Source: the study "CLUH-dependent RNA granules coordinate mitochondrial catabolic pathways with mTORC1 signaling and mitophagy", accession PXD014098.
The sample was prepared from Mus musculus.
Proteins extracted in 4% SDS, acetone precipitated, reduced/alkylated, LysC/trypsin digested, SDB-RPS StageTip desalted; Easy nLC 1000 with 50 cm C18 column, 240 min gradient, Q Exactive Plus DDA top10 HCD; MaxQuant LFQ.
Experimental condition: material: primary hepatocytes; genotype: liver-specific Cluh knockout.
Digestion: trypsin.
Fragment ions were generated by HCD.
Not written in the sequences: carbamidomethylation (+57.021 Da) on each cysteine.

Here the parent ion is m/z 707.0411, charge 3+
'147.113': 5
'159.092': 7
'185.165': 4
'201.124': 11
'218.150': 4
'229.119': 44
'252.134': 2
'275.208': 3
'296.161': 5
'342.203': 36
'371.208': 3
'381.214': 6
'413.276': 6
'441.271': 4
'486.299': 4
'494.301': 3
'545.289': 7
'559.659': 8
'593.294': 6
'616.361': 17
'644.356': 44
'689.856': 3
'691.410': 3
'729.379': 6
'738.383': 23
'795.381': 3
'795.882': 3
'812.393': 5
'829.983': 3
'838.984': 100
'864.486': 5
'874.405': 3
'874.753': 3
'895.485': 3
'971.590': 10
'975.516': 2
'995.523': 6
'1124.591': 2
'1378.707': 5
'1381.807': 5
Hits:
1. SRMGLVPPGTQMEQLLYAK - 99%
Modifications: none
Monoisotopic mass: 2118.0966 Da
Backbone bonds with an ion: 10 of 18
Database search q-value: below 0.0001
Protein: Sideroflexin-2 (Sfxn2, Q925N2)
Order taken from the database: S1-L5, P8-G9, T10-Q11, E13-L15
Labelled peaks:
- 147.11: y1
- 201.12: y2-NH3
- 218.15: y2
- 252.13: int. PPG
- 371.21: b7++
- 381.21: y3
- 494.30: y4
- 545.29: b5
- 616.36: a6
- 644.36: b6
- 689.86: y12++
- 729.38: y13-H2O++
- 738.38: y13++
- 864.49: y7
- 895.49: b9
- 995.52: y8
- 1124.59: b11
- 1378.71: y12